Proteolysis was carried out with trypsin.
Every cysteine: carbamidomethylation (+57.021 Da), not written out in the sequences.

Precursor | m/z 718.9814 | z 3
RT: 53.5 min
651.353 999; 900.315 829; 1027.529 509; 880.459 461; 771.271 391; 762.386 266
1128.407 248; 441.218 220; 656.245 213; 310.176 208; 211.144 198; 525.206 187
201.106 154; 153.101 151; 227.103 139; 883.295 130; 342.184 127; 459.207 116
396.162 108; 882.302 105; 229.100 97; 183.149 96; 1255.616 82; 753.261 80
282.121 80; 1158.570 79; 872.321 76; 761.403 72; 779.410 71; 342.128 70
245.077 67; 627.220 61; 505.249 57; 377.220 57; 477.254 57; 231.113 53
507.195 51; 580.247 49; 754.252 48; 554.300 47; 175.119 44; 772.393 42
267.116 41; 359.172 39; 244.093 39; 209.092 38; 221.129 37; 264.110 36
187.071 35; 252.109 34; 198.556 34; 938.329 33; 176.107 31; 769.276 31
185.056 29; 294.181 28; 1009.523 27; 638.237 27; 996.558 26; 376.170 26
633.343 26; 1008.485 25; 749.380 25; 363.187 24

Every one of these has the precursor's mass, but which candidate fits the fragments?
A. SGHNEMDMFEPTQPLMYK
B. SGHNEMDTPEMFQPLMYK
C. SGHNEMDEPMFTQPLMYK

Answer: C
Per candidate, the matched b and y ions number 12 for A, 11 for B and 17 for C.

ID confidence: 99%
Matched peaks:
y2: 310.176
y3: 441.218
y4: 554.300
y5: 651.353
y6: 779.410
y7: 880.459
y8: 1027.529
y9: 1158.570
y10: 1255.616
b3: 282.121
b4: 396.162
b5: 525.206
b6: 656.245
b7: 771.271
b8: 900.315
b10: 1128.407
b11++: 638.237
y6-NH3: 762.386
y8-H2O: 1009.523
b3-H2O: 264.110
b5-H2O: 507.195
b7-H2O: 753.261
b7-NH3: 754.252
b8-H2O: 882.302
b8-NH3: 883.295
a8: 872.321
PL-CO internal: 183.149
PM-CO internal: 201.106
EP-H2O internal: 209.092
PL internal: 211.144
EP internal: 227.103
PM internal: 229.100
NE internal: 244.093
DE internal: 245.077
HN internal: 252.109
DEP internal: 342.128
PLM internal: 342.184
PMF internal: 376.170
PLMY internal: 505.249